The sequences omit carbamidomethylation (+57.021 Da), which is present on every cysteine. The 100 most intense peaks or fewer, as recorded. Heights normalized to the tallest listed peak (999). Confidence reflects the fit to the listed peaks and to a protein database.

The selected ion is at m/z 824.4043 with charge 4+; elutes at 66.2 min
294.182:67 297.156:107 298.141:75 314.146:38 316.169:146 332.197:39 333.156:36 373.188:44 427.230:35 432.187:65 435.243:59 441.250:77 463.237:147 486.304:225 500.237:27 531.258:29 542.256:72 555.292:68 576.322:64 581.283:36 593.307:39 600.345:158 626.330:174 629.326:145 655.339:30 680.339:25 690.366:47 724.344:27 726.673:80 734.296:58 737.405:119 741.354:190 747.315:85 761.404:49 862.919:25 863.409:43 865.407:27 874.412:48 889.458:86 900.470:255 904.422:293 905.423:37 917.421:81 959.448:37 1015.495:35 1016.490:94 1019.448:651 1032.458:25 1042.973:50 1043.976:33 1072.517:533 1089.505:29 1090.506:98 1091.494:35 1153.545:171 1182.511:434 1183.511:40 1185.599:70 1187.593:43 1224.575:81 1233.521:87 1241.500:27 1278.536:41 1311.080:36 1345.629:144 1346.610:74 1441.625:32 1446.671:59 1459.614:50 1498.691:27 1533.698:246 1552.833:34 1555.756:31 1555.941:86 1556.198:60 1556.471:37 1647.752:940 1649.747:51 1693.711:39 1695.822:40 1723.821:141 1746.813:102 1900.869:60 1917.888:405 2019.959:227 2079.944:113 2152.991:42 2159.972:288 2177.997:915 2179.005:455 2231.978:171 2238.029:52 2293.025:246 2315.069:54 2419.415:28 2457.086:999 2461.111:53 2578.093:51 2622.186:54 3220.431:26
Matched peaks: int(GGAQ) = 314.15; b3 = 316.17; int(IAF) = 332.20; int(PYGN) = 432.19; a4 = 435.24; b4 = 463.24; y4 = 486.30; int(PYGNV) = 531.26; b5 = 576.32; y10^2 = 593.31; y5 = 600.35; b7 = 690.37; y19^3 = 726.67; y6 = 737.41; b8 = 761.40; y15-17^2 = 865.41; b9 = 889.46; y7 = 900.47; y17^2 = 959.45; y8 = 1015.50; y18-17^2 = 1032.46; y9 = 1072.52; y19^2 = 1089.51; y10 = 1185.60; y11 = 1345.63; y12 = 1446.67; y13 = 1533.70; y14 = 1647.75; y15 = 1746.81; y17-17 = 1900.87; y17 = 1917.89; y19-18 = 2159.97; y19 = 2178.00; y19+i = 2179.01; y20 = 2293.03
Sequences that fit:
#1 MIAFIGGAQIDPYGNVNSTCIGDYHNPITR 0.90
Theoretical neutral mass: 3293.5598 Da
Intensity explained: 49%
Cleavages seen: 21 of 29
Protein match: CoA-transferase subunit beta (gctB, A0A0B7GUQ3)
Order taken from the database: M1-A3, P12-Y13, G14-N15, P27-R30

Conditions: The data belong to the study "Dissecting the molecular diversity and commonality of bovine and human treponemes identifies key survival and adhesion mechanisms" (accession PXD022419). The peptides come from proteins digested with trypsin. Note that the instrument was Q Exactive.